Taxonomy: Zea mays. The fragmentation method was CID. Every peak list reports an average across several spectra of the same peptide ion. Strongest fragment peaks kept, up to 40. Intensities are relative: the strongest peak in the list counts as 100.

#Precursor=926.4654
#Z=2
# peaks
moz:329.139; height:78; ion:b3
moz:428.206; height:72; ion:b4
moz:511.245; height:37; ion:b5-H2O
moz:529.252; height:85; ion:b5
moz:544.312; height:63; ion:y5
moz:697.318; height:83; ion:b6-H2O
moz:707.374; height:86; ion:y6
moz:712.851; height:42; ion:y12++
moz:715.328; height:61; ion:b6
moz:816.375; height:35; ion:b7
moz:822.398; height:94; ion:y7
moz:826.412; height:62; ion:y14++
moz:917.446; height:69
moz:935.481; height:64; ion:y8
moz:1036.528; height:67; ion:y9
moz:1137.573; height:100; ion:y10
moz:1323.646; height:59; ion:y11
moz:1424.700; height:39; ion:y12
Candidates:
1. AEQVTWTTLDYSGRPK (confident)
Modifications: none | Elemental formula: C82H126N22O27 | Explained intensity: 94% | Cleavages seen: 10 of 15 | Order not fixed by the main ion series: A1-E2, S12-K16